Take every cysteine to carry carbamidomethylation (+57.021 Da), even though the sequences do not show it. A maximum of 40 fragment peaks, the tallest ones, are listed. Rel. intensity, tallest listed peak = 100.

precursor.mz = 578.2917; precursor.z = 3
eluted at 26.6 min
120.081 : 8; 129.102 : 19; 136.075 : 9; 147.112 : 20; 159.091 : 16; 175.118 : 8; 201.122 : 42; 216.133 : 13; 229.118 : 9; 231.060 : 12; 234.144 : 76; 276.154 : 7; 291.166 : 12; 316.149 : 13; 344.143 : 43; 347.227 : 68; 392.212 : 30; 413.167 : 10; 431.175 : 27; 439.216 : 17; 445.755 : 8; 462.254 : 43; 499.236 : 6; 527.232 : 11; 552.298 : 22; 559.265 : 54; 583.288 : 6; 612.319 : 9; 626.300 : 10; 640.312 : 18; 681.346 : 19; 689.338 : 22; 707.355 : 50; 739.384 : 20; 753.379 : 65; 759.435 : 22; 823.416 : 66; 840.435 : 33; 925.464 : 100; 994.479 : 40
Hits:
1) LGANHFVTWESVTSGK | very strong, 99%
Mods: none
Molecular formula: C78H117N21O24
Monoisotopic mass: 1731.8580 Da
Error: -2.7 ppm
Share of listed intensity explained: 29%
Labelled peaks: Imm-F (120.08) | y1-H2O (129.10) | y1 (147.11) | Imm-W (159.09) | y3 (291.17) | int. ESV (316.15) | y4 (392.21) | a6 (612.32) | b6 (640.31) | y12²⁺ (689.34) | y7 (707.36) | b7 (739.38) | b8 (840.44) | y9 (994.48)

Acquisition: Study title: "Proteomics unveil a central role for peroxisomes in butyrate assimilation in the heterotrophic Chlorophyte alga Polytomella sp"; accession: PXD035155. The specimen is from Polytomella sp. SAG 198.80. Experimental condition: strain: SAG 198.80; material: cells; medium: HBP medium with butyrate (1 gC/L); time: exponential growth phase. The peptides come from proteins digested with trypsin. Source instrument: Q Exactive HF.